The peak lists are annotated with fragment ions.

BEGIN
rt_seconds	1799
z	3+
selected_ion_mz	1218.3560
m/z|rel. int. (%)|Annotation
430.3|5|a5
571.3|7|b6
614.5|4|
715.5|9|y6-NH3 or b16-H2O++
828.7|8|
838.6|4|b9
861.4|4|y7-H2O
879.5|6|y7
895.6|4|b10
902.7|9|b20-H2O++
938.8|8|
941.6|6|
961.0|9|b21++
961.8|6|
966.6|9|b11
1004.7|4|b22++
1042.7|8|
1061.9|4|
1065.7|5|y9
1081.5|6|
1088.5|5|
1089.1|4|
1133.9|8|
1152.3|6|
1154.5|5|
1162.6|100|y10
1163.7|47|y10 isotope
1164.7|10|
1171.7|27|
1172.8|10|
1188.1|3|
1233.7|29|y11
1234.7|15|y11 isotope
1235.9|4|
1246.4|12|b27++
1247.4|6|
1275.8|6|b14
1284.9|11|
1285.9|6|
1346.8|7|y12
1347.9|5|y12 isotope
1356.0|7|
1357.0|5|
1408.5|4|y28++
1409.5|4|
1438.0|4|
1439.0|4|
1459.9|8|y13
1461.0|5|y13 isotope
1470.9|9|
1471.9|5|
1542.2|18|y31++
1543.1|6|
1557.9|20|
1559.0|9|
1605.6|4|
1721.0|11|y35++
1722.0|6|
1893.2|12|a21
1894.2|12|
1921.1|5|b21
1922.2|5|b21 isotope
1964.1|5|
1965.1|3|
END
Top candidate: VLSSAIPVAGAPLVTATTTAVSSVLLAPSVFQQTVTR (probable, 90%)
Molecular formula: C164H278N42O51
Monoisotopic mass: 3652.0451 Da
Precursor error: +0.3 ppm
Cleavages seen: 14 of 36
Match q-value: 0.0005
Observed mass: 3652.046 Da

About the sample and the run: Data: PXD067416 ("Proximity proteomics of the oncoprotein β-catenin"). The analysed material came from Homo sapiens. Conditions of this sample: strain: HEK293T; material: cells, streptavidin pull-down of biotinylated proteins; genotype: BioID-CTNNB1 fusion, transient; treatment: biotin; dose: 50 µM biotin; time: 18 h biotin labelling; medium: DMEM with 10% fetal bovine serum. The peptides result from digestion with trypsin. For these measurements the instrument was LTQ Orbitrap Velos and fragmentation was done by CID. MS2 resolution: low (0.5 m/z tolerance).